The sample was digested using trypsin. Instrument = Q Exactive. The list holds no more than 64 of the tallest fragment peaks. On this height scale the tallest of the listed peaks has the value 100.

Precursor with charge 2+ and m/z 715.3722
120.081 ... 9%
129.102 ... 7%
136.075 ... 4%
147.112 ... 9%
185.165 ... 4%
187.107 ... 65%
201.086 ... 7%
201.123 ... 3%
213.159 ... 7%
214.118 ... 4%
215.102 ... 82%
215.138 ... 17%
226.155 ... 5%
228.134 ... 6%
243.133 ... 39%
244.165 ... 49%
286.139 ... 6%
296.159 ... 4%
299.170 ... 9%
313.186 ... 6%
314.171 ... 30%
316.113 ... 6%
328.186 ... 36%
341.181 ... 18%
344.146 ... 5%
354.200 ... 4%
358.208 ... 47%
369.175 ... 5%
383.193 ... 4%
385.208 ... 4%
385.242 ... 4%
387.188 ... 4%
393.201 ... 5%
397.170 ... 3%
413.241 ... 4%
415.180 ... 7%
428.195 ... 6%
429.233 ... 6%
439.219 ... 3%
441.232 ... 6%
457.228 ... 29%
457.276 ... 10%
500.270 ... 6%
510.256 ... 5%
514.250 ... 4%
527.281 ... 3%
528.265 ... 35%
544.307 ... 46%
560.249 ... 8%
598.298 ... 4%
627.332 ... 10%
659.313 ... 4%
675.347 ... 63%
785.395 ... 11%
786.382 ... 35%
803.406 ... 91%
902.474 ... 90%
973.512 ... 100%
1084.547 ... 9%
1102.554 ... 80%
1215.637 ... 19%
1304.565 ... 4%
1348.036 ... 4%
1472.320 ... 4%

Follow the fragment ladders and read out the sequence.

The precursor ion (m/z 715.3722, charge 2+) has a neutral mass of 1428.730 Da.

The y ladder begins at 19.018 (water plus a proton) and is read from the C-terminus:
y1 147.112: +128.094 = K
y2 244.165: +97.053 = P
y3 358.208: +114.043 = N
y4 457.276: +99.068 = V
y5 544.307: +87.031 = S
y6 675.347: +131.040 = M
y7 803.406: +128.059 = Q
y8 902.474: +99.068 = V
y9 973.512: +71.038 = A
y10 1102.554: +129.042 = E
y11 1215.637: +113.083 = L/I
The last y ion falls 214.10 short of MH+, which corresponds to a gap that fits D + V (order open)

The b ladder begins at 1.007 (a proton) and is read from the N-terminus:
b2 215.102: +214.095 = a gap that fits D + V (order open)
b3 328.186: +113.084 = L/I
b4 457.228: +129.042 = E
b5 528.265: +71.037 = A
b6 627.332: +99.067 = V

That gives <gap 214.095>LEAVQMSVNPK; these steps do not settle the rest. L is written for L/I.

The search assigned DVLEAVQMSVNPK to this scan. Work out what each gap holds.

Gap 214.095 -> DV (214.095)
Whole peptide: calculated 1428.728 Da, measured 1428.730.

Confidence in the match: 99%
Ions assigned: 147.112 = y1, 244.165 = y2, 358.208 = y3, 457.276 = y4, 544.307 = y5, 675.347 = y6, 803.406 = y7, 902.474 = y8, 973.512 = y9, 1102.554 = y10, 1215.637 = y11, 215.102 = b2, 328.186 = b3, 457.228 = b4, 528.265 = b5, 627.332 = b6, 129.102 = y1-18, 226.155 = y2-18, 341.181 = y3-17, 527.281 = y5-17, 785.395 = y7-18, 786.382 = y7-17, 393.201 = y7-18(2+), 1084.547 = y10-18, 439.219 = b4-18, 510.256 = b5-18, 187.107 = a2, 429.233 = a4, 500.270 = a5, 185.165 = internal-VL-28, 201.086 = internal-EA, 213.159 = internal-VL, 214.118 = internal-VN, 215.138 = internal-LE-28, 228.134 = internal-VQ, 243.133 = internal-LE, 296.159 = internal-LEA-18, 299.170 = internal-AVQ, 314.171 = internal-LEA, 413.241 = internal-VLEA